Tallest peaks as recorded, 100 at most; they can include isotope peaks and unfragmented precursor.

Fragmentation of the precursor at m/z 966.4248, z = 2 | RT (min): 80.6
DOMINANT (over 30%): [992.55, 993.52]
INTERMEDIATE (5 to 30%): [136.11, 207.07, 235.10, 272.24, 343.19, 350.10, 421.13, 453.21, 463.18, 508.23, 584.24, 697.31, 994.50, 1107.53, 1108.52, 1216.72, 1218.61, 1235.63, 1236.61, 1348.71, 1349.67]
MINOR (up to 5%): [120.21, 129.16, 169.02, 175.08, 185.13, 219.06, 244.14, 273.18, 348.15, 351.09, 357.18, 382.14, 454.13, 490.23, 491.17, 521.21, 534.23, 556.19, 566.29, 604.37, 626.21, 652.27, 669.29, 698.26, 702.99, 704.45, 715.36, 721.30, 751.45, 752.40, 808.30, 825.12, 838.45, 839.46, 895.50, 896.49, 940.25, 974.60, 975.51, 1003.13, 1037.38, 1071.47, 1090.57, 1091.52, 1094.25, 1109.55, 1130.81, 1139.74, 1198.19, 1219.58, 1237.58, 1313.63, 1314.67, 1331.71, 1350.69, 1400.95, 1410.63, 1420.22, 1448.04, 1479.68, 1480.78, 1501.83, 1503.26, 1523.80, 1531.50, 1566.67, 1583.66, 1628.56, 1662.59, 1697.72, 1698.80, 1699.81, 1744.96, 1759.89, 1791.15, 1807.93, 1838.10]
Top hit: AYDCMLQDPGSFNFAPR, probability 0.99
PTMs: none | Chemical formula: C85H122N22O26S2 | Monoisotopic mass: 1930.8342 Da | Precursor error: +0.4 ppm | From protein: Supervillin (Svil, Q8K4L3) | Protein positions: 1942-1958 | Species: Mus musculus | Neutral mass: 1930.835 Da | Order taken from the database: A1-Y2
Ion assignments:
y9: 992.55
y9+i: 993.52
y10: 1107.53
y11: 1235.63
y10+i: 1108.52
y11+i: 1236.61
b3: 350.10
y2: 272.24
y12: 1348.71
y12+i: 1349.67
b4: 453.21
b5: 584.24
y3: 343.19
a2: 207.07
y11-NH3: 1218.61
b2: 235.10
b6: 697.31
imm Y: 136.11
y5: 604.37
y4: 490.23
y6: 751.45
y8: 895.50
y11-NH3+i: 1219.58
a5: 556.19
y9-NH3: 975.51
b3+i: 351.09
b4+i: 454.13
b5-H2O: 566.29
a6: 669.29
y7: 838.45
y1: 175.08
y8+i: 896.49
y9-H2O: 974.60
y10-NH3: 1090.57
b6+i: 698.26
y6+i: 752.40
y10-NH3+i: 1091.52

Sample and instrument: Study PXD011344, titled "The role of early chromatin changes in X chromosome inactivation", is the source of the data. The biological source of the sample is Mus musculus. Sample conditions: strain: TX1072 female embryonic stem cell line or derived clone; material: embryonic stem cell nuclear extract; extract: anti-FLAG immunoprecipitation, on-bead digest. The sample was digested using trypsin. Spectra from Orbitrap Fusion, fragmentation method HCD. The fragment scans are low resolution (about ±0.5 m/z).